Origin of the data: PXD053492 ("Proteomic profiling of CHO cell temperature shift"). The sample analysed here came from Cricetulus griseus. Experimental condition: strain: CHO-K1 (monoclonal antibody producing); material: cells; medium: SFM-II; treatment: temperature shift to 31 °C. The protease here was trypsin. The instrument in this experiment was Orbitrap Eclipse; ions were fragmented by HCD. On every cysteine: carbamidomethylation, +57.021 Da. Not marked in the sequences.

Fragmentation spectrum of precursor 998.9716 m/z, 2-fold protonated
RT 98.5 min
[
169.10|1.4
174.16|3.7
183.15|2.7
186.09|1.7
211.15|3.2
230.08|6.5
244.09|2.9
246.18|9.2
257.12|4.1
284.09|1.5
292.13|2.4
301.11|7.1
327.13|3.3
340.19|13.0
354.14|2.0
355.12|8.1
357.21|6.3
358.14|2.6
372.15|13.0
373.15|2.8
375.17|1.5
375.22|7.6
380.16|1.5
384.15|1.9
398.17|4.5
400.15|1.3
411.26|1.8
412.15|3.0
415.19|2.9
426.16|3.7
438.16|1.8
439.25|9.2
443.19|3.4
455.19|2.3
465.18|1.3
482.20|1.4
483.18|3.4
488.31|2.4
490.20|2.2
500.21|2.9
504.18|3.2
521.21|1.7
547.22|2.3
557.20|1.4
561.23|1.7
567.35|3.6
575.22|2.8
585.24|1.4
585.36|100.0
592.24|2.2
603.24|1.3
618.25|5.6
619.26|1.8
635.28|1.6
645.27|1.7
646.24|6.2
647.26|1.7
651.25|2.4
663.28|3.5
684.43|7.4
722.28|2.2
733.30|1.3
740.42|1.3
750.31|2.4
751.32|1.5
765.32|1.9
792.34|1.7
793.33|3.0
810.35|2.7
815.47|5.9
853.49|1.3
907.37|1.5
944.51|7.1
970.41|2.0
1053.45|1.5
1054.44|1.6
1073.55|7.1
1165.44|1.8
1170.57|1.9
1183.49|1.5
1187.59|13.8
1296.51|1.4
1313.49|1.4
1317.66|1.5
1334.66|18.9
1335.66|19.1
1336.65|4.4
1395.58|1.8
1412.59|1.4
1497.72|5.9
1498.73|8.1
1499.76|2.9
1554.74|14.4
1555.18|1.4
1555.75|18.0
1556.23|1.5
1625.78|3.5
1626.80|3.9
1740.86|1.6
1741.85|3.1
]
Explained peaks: 183.15 PI-CO internal | 186.09 AN internal | 211.15 PI internal | 230.08 ND internal | 244.09 NE internal | 246.18 y2 | 257.12 b3 | 292.13 AGY internal | 301.11 AND internal | 340.19 PIE internal | 354.14 b4-H2O | 355.12 b4-NH3 | 357.21 y3-H2O | 372.15 b4 | 375.22 y3 | 415.19 a5 | 426.16 b5-NH3 | 439.25 VPIE internal | 443.19 b5 | 482.20 b6-H2O | 483.18 b6-NH3 | 488.31 y4 | 500.21 b6 | 567.35 y5-H2O | 585.36 y5 | 635.28 a7 | 645.27 b7-H2O | 646.24 b7-NH3 | 663.28 b7 | 684.43 y6 | 792.34 b8-H2O | 810.35 b8 | 815.47 y7 | 944.51 y8 | 1073.55 y9 | 1165.44 b11-NH3 | 1170.57 y10-NH3 | 1187.59 y10 | 1334.66 y11 | 1335.66 y11 isotope | 1412.59 b13 | 1497.72 y12 | 1498.73 y12 isotope | 1554.74 y13 | 1555.75 y13 isotope | 1625.78 y14
Top candidate: AANDAGYFNEEMVPIEVK
Reliability: fairly high
Runners-up: none
Molecular formula: C88H133N21O30S; Error: +1.9 ppm; Matched intensity: 76%; Backbone bonds with an ion: 14 of 17; Measured neutral mass: 1995.929 Da; Residues the ladder does not order: A1-N3, V17-K18